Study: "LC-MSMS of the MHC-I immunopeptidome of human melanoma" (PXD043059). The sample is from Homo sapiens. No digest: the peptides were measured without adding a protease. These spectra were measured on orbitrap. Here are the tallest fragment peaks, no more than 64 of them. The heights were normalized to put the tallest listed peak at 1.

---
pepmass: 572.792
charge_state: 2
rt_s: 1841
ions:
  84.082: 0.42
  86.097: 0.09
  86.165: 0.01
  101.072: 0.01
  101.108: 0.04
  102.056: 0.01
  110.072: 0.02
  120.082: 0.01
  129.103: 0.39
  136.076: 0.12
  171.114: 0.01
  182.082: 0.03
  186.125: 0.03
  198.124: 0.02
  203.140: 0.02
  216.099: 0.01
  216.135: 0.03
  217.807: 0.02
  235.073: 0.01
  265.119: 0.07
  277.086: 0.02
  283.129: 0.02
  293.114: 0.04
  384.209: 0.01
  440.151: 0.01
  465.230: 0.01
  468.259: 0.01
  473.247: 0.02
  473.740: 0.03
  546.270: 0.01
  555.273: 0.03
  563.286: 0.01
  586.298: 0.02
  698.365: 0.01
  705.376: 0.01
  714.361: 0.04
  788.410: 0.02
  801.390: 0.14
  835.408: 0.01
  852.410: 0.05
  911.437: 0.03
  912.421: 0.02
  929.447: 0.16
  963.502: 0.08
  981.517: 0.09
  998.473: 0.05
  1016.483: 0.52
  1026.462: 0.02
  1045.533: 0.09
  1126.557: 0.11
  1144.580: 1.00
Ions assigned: 182.082 -> y1 +Y, 283.129 -> y2 +T, 586.298 -> y4 +RF, 714.361 -> y5 +Q, 801.390 -> y6 +S, 929.447 -> y7 +Q, 465.230 -> y7++, 1016.483 -> y8 +S, 216.135 -> b2 +KS, 963.502 -> b8, 265.119 -> y2-H2O, 911.437 -> y7-H2O, 912.421 -> y7-NH3, 998.473 -> y8-H2O, 198.124 -> b2-H2O, 698.365 -> b6-NH3, 473.247 -> b8-H2O++, 473.740 -> b8-NH3++, 101.108 -> a1, 1144.580 -> precursor, 84.082 -> immonium K-NH3, 101.072 -> immonium Q, 120.082 -> immonium F, 136.076 -> immonium Y
Likeliest peptide: KSQSQRFTY
Confidence in the match: 0.99
Other candidates: nothing close
Modifications: none | Formula: C50H77N15O16 | Intensity explained: 71% | Bond coverage: 7 of 8 | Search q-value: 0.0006 | Protein match: Nuclear factor of activated T-cells, cytoplasmic 3 (NFATC3, Q12968) | Residues the ladder does not order: R6-F7